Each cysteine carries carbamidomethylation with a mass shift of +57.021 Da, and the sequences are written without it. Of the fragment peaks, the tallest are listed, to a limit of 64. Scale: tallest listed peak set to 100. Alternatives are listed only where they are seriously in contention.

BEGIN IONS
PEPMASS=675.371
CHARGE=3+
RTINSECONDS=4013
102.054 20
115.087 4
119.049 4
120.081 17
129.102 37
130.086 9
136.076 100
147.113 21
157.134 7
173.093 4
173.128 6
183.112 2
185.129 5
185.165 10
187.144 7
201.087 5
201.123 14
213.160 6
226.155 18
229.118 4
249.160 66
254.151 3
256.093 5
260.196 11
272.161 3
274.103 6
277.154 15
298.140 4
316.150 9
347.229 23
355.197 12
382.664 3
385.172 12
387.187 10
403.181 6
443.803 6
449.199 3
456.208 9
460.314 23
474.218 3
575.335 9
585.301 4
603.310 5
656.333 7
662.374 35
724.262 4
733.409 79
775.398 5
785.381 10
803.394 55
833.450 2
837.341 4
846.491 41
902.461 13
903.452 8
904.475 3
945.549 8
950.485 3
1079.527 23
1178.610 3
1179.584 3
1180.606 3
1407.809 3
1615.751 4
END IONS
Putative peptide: YLPKEFTAEVLASDLSLK [99%]
Modified residues: none | Elemental formula: C94H150N20O29 | Monoisotopic mass: 2023.0878 Da | Share of listed intensity explained: 79% | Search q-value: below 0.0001 | Protein match: protein-glutamate O-methyltransferase (cheR, A0A0B7GS86) | Location: 129-146 | Order not fixed by the main ion series: Y1-L2, P3-A8
Interpreted peaks:
| m/z | ion |
|---|---|
| 102.054 | imm. E |
| 120.081 | imm. F |
| 129.102 | y1-H2O |
| 130.086 | y1-NH3 |
| 136.076 | imm. Y |
| 147.113 | y1 |
| 157.134 | int. LA-CO |
| 173.093 | int. TA |
| 173.128 | int. LS-CO |
| 183.112 | int. LS-H2O |
| 185.129 | int. LA |
| 185.165 | int. VL-CO |
| 201.087 | int. AE |
| 201.123 | int. LS |
| 213.160 | int. VL |
| 226.155 | int. PK |
| 229.118 | int. EV |
| 249.160 | a2 |
| 254.151 | int. LAS-H2O |
| 256.093 | int. ASD-H2O |
| 260.196 | y2 |
| 272.161 | int. LAS |
| 274.103 | int. ASD |
| 277.154 | b2 |
| 298.140 | int. SDL-H2O |
| 316.150 | int. SDL |
| 347.229 | y3 |
| 355.197 | int. PKE |
| 387.187 | int. LASD |
| 403.181 | int. SDLS |
| 460.314 | y4 |
| 575.335 | y5 |
| 603.310 | int. PKEFT |
| 662.374 | y6 |
| 733.409 | y7 |
| 846.491 | y8 |
| 945.549 | y9 |
| 950.485 | b8 |
| 1079.527 | b9 |
| 1178.610 | b10 |

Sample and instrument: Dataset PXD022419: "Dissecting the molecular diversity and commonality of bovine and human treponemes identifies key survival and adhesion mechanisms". Experimental condition: material: cell pellet. Enzyme used for proteolysis: trypsin. Note that the instrument was Q Exactive.